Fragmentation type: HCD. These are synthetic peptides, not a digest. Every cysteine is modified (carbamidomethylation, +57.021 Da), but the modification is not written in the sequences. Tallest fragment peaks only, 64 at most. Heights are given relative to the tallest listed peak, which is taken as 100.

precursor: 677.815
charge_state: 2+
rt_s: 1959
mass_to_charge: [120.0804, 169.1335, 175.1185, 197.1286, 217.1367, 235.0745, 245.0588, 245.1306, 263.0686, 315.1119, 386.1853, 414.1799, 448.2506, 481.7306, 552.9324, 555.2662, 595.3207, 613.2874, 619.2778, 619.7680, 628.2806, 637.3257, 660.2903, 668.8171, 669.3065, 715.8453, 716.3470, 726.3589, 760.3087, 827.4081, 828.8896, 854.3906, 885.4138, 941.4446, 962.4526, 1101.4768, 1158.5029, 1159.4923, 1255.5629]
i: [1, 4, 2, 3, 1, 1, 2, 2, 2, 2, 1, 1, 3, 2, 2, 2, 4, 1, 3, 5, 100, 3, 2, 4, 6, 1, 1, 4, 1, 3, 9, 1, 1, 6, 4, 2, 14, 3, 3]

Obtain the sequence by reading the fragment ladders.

The precursor is at m/z 677.815, its charge is 2+, and its neutral mass is 1353.615 Da.

With water plus a proton (19.018) as the starting point, the y ladder from the C-terminus reads:
y1 175.1185: +156.1007 = R
y ion 448.2506: +273.1321 = a mass that would fit C(+57.02) + L/I
y ion 595.3207: +147.0701 = F
y ion 726.3589: +131.0382 = M
y ion 827.4081: +101.0492 = T
y ion 941.4446: +114.0365 = N
y ion 1101.4768: +160.0322 = C(+57.02)
y ion 1158.5029: +57.0261 = G
y ion 1255.5629: +97.0600 = P
Last y ion to whole peptide (MH+): 99.06 = V

Series: b; read from: N-terminus; start: a proton (1.007):
b2 197.1286: +196.1213 = a mass that would fit P + V
b4 414.1799: +217.0513 = a mass that would fit C(+57.02) + G
b ion 760.3087: +346.1288 = a mass that would fit C(+57.02) + W

The steps fix VPGCNTMF{273.1321}R, where a mass stands for residues that they leave open.

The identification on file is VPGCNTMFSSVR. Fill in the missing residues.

273.1321 Da is SSV, whose residues add up to 273.132.
The peptide's calculated mass is 1353.617 Da.

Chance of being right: 0.99
Ion assignments:
Imm-F: 120.0804
a2: 169.1335
y1: 175.1185
b2: 197.1286
PGC internal: 315.1119
a4: 386.1853
b4: 414.1799
y4: 448.2506
y5: 595.3207
y11-H2O(2+): 619.2778
y11-NH3(2+): 619.7680
y11(2+): 628.2806
prec-H2O(2+): 668.8171
prec-NH3(2+): 669.3065
y6: 726.3589
b7: 760.3087
y7: 827.4081
y8: 941.4446
y9: 1101.4768
y10: 1158.5029
y11: 1255.5629